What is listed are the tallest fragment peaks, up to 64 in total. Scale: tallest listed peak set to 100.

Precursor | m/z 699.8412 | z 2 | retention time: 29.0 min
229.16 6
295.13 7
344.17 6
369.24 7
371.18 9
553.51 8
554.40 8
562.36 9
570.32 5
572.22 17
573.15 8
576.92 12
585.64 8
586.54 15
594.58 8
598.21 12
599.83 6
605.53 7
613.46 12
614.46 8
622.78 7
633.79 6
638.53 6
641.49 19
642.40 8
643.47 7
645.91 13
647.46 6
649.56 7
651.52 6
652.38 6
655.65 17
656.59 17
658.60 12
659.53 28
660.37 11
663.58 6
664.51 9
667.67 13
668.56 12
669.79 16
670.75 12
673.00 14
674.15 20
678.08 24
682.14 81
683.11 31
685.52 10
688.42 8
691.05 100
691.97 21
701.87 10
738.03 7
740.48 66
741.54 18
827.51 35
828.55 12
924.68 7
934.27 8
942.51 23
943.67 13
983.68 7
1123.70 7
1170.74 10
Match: VEDLDSPPEEIR [firm]
Mods: none
Theoretical neutral mass: 1397.6674 Da
Intensity explained: 35%
Bond coverage: 5 of 11
Residues the ladder does not order: V1-E2, P7-R12
Fragment annotation: y6 at 740.48 | y7 at 827.51 | y8 at 942.51 | y10 at 1170.74 | b2 at 229.16 | b3 at 344.17 | b5 at 572.22 | y11-18^2 or b6-18 at 641.49 | p-18^2 at 691.05 | b5 isotope at 573.15 | y6 isotope at 741.54 | y7 isotope at 828.55 | y8 isotope at 943.67

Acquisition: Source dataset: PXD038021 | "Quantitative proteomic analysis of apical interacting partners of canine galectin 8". Origin (species): Canis lupus familiaris. Conditions of this sample: treatment: GST-galectin 8 pull-down; extract: apical biotinylation and two-step affinity purification. Peptides were generated by digestion with trypsin. Spectra from LTQ Orbitrap Elite, fragmentation method CID. The fragment scans are low resolution (about ±0.5 m/z).